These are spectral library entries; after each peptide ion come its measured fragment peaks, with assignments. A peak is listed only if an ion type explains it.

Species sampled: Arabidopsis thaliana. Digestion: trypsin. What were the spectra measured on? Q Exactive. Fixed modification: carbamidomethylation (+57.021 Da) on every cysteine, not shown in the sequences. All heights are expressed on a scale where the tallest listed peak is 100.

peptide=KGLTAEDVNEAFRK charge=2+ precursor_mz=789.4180
716.367	17	b13²⁺
725.372	100	y13²⁺
764.401	14	y6
780.409	68	p-H2O²⁺
863.474	25	y7
978.501	40	y8
1107.542	27	y9
1178.587	61	y10
1279.629	83	y11
1449.745	48	y13
Est. probability: 0.99

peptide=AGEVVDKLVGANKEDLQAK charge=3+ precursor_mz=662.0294
329.178	9	y3-NH3
357.178	17	b4
459.302	10	y4
537.283	18	y10²⁺
576.325	20	y16³⁺
586.820	11	y11²⁺
638.348	37	y18³⁺
656.357	10	p-NH3³⁺
703.367	28	y6
707.404	28	y13²⁺
764.920	63	y14²⁺
814.462	100	y15²⁺
831.455	7	y7
863.991	58	y16²⁺
928.498	27	y17²⁺
945.500	11	y8
957.017	8	y18²⁺
1016.545	9	y9
1073.566	55	y10
1172.623	38	y11
Est. probability: 0.99

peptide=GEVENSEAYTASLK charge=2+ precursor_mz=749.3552
418.268	11	y4
519.319	30	y5
682.386	26	y6
753.421	45	y7
882.461	41	y8
969.486	65	y9
1066.502	23	y10-NH3
1083.530	87	y10
1194.551	23	y11-H2O
1212.574	100	y11
Est. probability: 0.90

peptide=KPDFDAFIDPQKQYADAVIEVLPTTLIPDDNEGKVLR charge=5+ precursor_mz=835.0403
526.324	6	internal PTTLI
556.634	6	y15³⁺
571.797	12	y10²⁺
628.332	4	y11²⁺
650.977	5	b17³⁺
674.324	2	b6
735.401	3	y13²⁺
765.883	3	b13²⁺
815.478	2	y7
821.385	2	b7
890.991	6	y16²⁺
930.504	2	y8
934.465	5	b8
940.444	14	b16²⁺
975.967	29	b17²⁺
1016.491	3	b18-H2O²⁺
1025.500	49	b18²⁺
1049.496	15	b9
1082.041	11	b19²⁺
1142.583	100	y10
1146.556	21	b10
1196.097	11	b21²⁺
1255.658	12	y11
1274.619	3	b11
Est. probability: 0.99

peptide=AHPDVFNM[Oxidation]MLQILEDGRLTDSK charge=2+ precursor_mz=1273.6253
520.256	5	b5
563.298	3	y5
573.269	2	internal PDVFN
776.428	25	y7
874.431	3	y8-NH3
891.453	8	y8
1020.503	9	y9
1133.582	15	y10
1137.581	64	y20-CH4SO²⁺
1157.055	12	b20²⁺
1169.576	89	y20²⁺
1172.524	4	b10
1241.623	100	p-CH4SO²⁺
1246.667	12	y11
1265.116	25	p-NH3²⁺
1374.728	26	y12
1487.810	17	y13
1618.860	18	y14
1701.880	9	y15-CH4SO
1962.988	38	y17-CH4SO
2274.136	46	y20-CH4SO
Est. probability: 0.95